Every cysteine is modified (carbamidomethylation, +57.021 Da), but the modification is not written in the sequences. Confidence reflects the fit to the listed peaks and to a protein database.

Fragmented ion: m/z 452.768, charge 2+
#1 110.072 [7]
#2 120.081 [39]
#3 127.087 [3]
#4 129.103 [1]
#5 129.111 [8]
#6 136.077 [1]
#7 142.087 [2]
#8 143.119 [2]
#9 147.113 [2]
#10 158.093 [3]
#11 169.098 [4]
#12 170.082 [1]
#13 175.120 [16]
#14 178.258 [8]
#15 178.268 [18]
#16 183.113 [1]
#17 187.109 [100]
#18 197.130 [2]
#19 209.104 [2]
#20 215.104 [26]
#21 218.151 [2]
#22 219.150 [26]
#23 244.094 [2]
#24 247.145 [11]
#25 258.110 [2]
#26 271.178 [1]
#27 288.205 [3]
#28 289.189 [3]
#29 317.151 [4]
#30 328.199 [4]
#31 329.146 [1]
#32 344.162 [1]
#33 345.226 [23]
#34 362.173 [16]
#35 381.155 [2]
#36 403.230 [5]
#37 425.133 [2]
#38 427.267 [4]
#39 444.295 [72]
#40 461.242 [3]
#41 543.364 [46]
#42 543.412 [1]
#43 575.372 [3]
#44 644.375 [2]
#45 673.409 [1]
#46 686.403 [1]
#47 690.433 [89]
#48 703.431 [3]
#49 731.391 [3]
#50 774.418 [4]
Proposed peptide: DVFVVGLR
Reliability: 0.99
Next best: -
PTMs: none
Intensity explained: 82%
Protein: Hypothetical conserved protein (RHE_PF00058, Q2JZN4)
Taxon: Rhizobium etli
Observed mass: 903.521 Da
Matched peaks: y1 (175.120); y2 (288.205); y3 (345.226); y4 (444.295); y5 (543.364); y6 (690.433); b2 (215.104); b3 (362.173); b4 (461.242); y1-NH3 (158.093); y2-NH3 (271.178); y3-NH3 (328.199); y4-NH3 (427.267); y6-NH3 (673.409); b3-H2O (344.162); a2 (187.109); int. VF-CO (219.150); int. VF (247.145); Imm-F (120.081)

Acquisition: Organism: Rhizobium etli CFN 42. Digestion: trypsin. The instrument in this experiment was LTQ; ions were fragmented by HCD.